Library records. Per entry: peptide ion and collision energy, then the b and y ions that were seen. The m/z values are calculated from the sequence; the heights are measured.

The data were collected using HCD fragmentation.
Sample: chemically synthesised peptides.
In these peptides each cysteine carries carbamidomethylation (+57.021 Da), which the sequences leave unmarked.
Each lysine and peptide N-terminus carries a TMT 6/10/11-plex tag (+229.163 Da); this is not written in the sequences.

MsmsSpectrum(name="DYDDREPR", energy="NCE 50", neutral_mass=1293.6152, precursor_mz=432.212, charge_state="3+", ions=[(136.589,0.01,"y2^2"),(175.119,1.00,"y1"),(272.172,0.89,"y2"),(279.161,0.08,"y4^2"),(336.675,0.04,"y5^2"),(345.197,0.66,"b1"),(401.214,0.08,"y3"),(508.260,0.08,"b2"),(623.287,0.11,"b3"),(738.314,0.05,"b4")])

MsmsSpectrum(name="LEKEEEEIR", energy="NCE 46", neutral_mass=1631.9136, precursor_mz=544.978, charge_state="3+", ions=[(175.119,1.00,"y1"),(288.203,0.94,"y2"),(343.254,0.20,"b1"),(415.281,0.09,"b3^2"),(417.246,0.14,"y3"),(472.297,0.22,"b2"),(479.802,0.19,"b4^2"),(544.324,0.29,"b5^2"),(546.288,0.17,"y4"),(581.319,0.05,"y7^2"),(608.845,0.26,"b6^2"),(645.841,0.04,"y8^2"),(673.366,0.09,"b7^2"),(675.331,0.12,"y5"),(1161.631,0.05,"y7")])

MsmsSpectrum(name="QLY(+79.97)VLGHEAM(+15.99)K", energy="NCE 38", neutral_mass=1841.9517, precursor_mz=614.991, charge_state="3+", ions=[(358.229,0.39,"b1"),(376.276,0.66,"y1"),(430.729,0.36,"y5^2"),(459.239,0.22,"y6^2"),(471.313,0.47,"b2"),(515.781,0.03,"y7^2"),(523.311,0.25,"y2"),(560.791,0.74,"b7^2"),(565.315,0.05,"y8^2"),(594.348,0.97,"y3"),(625.313,0.84,"b8^2"),(660.831,0.27,"b9^2"),(714.343,0.75,"b3"),(723.391,0.43,"y4"),(734.349,0.03,"b10^2"),(743.372,0.03,"y10^2"),(813.411,0.85,"b4"),(860.450,0.03,"y5"),(917.471,0.07,"y6"),(926.495,0.71,"b5"),(983.516,1.00,"b6"),(1030.555,0.03,"y7")])

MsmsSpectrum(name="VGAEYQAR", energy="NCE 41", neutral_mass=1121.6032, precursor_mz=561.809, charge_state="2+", ions=[(175.119,0.96,"y1"),(246.156,0.10,"y2"),(329.239,0.20,"b1"),(374.215,0.05,"y3"),(386.260,0.15,"b2"),(457.297,0.33,"b3"),(537.278,0.38,"y4"),(586.340,1.00,"b4"),(749.403,0.36,"b5"),(794.379,0.49,"y7"),(877.462,0.21,"b6")])

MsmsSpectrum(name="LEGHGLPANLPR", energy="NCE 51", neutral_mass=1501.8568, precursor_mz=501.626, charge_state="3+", ions=[(175.119,0.12,"y1"),(272.172,0.15,"y2"),(333.692,0.11,"b4^2"),(334.198,0.03,"y6^2"),(343.254,0.26,"b1"),(362.203,0.05,"b5^2"),(385.256,0.03,"y3"),(472.297,0.59,"b2"),(499.299,0.07,"y4"),(529.318,1.00,"b3"),(570.336,0.13,"y5"),(666.377,0.04,"b4"),(667.389,0.16,"y6"),(723.399,0.04,"b5"),(837.494,0.01,"y8")])